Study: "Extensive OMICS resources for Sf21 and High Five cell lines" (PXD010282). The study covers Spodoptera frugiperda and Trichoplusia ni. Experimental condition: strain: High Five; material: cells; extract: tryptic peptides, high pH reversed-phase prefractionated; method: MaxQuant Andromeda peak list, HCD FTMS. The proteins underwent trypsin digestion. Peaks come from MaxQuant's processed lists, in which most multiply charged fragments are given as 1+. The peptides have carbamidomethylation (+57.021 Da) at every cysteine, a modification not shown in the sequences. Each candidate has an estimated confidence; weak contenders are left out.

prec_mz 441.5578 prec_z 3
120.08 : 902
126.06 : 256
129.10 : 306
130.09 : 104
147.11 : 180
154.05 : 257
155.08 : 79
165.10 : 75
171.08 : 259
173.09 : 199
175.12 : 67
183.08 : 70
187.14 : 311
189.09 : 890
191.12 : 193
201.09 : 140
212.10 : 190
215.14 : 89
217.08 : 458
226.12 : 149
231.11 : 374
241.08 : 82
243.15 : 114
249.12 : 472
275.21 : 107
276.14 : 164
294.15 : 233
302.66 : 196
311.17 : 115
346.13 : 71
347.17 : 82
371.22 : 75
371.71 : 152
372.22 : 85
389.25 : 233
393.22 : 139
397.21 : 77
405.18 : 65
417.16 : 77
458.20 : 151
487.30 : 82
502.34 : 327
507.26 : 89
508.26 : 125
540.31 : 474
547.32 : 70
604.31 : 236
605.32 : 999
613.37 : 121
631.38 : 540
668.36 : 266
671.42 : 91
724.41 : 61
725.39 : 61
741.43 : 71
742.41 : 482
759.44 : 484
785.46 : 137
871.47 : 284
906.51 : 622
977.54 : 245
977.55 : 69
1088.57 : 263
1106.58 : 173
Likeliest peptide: SEEAFQELNKK (prob. 0.99)
Modifications: none
Formula: C57H91N15O21
Calculated monoisotopic mass: 1321.6514 Da
Error: +0.1 ppm
Protein match: Programmed cell death protein 10 (LOC113501264, A0A7E5WCL6)
Protein positions: 92-102
Taxon: Trichoplusia ni
Precursor neutral mass: 1321.652 Da
Matched peaks:
imm. F	120.08
y1-H2O	129.10
y1-NH3	130.09
y1	147.11
EA-CO internal	173.09
EA-H2O internal	183.08
a2	189.09
EA internal	201.09
b2	217.08
NK internal	243.15
y2	275.21
FQ internal	276.14
b3	346.13
AFQ internal	347.17
y6-H2O++	371.22
y6-NH3++	371.71
y3-NH3	372.22
y3	389.25
FQE internal	405.18
b4	417.16
y4	502.34
y5-H2O	613.37
y5	631.38
y6-H2O	741.43
y6-NH3	742.41
y6	759.44
y7	906.51
y8	977.54
y9-H2O	1088.57
y9	1106.58